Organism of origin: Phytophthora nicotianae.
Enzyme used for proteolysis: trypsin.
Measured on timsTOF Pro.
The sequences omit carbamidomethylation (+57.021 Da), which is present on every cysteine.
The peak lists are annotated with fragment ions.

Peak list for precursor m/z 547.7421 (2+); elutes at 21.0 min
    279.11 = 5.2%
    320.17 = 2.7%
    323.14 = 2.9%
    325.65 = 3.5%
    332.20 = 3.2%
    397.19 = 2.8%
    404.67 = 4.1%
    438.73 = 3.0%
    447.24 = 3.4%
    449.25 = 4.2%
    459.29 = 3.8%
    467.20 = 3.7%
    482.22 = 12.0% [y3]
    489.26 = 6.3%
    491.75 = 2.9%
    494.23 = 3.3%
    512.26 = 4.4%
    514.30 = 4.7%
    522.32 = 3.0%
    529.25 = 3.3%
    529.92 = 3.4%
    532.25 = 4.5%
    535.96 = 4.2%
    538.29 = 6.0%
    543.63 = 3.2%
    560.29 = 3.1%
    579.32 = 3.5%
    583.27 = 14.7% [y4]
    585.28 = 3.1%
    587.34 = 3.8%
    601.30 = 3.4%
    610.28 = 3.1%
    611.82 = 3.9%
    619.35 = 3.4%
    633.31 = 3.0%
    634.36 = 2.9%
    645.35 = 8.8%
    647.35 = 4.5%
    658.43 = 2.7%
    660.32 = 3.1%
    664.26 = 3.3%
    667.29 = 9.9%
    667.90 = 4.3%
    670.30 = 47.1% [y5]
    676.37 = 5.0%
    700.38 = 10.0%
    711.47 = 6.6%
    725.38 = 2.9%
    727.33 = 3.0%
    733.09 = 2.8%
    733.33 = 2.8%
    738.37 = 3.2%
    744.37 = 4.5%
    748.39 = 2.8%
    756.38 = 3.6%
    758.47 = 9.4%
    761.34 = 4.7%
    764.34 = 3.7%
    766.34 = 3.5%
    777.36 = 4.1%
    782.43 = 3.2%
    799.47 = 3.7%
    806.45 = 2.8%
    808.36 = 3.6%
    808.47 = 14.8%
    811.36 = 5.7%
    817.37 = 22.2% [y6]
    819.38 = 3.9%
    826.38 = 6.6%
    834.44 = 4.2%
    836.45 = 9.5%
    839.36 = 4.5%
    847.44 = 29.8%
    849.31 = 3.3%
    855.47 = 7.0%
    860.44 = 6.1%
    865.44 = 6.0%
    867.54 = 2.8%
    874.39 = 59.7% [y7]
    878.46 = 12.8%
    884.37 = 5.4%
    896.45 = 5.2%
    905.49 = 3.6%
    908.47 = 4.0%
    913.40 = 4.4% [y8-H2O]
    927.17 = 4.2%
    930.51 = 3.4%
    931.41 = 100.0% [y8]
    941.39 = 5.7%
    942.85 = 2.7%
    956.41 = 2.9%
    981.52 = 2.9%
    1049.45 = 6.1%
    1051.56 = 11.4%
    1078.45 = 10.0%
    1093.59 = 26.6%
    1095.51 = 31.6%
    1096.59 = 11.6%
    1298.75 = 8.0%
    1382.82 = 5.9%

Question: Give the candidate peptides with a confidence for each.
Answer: YGGFSTCFR (near certain)

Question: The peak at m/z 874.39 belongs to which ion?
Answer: The signal at m/z 874.39 corresponds to y7, namely the last 7 residues (GFSTCFR), charge 1+.

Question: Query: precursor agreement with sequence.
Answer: m/z calculated: 547.7398. Resulting error: +4.1 ppm.